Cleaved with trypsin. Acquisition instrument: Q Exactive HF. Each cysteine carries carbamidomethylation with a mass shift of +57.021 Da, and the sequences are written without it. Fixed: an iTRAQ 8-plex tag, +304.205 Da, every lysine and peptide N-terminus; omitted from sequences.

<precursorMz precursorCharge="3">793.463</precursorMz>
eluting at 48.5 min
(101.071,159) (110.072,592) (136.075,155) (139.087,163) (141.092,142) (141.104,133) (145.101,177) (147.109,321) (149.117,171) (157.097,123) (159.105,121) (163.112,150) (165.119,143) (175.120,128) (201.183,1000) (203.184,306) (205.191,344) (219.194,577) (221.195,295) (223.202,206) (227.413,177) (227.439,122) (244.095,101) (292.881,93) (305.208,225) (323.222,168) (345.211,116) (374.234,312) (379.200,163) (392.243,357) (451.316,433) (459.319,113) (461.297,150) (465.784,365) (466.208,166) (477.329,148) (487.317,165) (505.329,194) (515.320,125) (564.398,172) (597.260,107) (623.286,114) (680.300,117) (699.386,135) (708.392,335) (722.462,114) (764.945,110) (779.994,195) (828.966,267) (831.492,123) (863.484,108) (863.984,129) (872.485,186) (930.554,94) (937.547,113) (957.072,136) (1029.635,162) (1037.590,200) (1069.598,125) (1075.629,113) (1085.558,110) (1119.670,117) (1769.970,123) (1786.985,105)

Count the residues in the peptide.
Length: 16 residues.

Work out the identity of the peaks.
| m/z | ion |
|---|---|
| 451.316 | y1 |
| 564.398 | y2 |
| 722.462 | y4 |
| 831.492 | y12^2 |
| 937.547 | y14^2 |
| 392.243 | b1 |
| 505.329 | b2 |
| 708.392 | b10^2 |
| 764.945 | b11^2 |
| 828.966 | b12^2 |
| 872.485 | b13^2 |
| 1075.629 | y7-NH3 |
| 487.317 | b2-H2O |
| 699.386 | b4-H2O |
| 1069.598 | b7-NH3 |
| 863.484 | b13-H2O^2 |
| 863.984 | b13-NH3^2 |
| 477.329 | a2 |
| 101.071 | imm. Q |

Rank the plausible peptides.
SLPDNRVVTELQSALK (secure, 99%)

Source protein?
Lipid-binding serum glycoprotein N-terminal domain-containing protein (A0A452FVB9), residues 20 to 35.